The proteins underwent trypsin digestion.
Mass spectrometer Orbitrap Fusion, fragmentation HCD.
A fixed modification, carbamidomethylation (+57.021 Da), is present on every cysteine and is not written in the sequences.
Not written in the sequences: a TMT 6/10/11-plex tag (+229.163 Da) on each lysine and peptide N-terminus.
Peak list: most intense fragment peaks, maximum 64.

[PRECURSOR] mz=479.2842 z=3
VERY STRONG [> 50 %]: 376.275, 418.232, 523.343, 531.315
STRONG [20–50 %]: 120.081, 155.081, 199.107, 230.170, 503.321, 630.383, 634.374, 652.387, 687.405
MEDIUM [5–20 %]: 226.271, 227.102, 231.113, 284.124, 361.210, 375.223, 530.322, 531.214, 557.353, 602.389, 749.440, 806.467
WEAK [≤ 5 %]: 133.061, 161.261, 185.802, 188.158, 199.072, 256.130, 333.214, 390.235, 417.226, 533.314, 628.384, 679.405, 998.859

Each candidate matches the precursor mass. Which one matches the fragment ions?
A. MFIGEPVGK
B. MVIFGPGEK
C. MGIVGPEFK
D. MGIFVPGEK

Candidate C. Matched b and y ions per candidate: 2 for A, 2 for B, 11 for C and 4 for D.

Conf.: near certain
Fragment annotation: 120.081 [immonium F], 155.081 [internal-GP], 199.107 [internal-PE-CO], 227.102 [internal-PE], 230.170 [whole tag], 284.124 [internal-GPE], 333.214 [a1], 361.210 [b1], 375.223 [y4++], 376.275 [y1], 390.235 [a2], 418.232 [b2], 503.321 [a3], 523.343 [y2], 531.315 [b3], 602.389 [a4], 630.383 [b4], 634.374 [y3-H2O], 652.387 [y3], 687.405 [b5], 749.440 [y4], 806.467 [y5]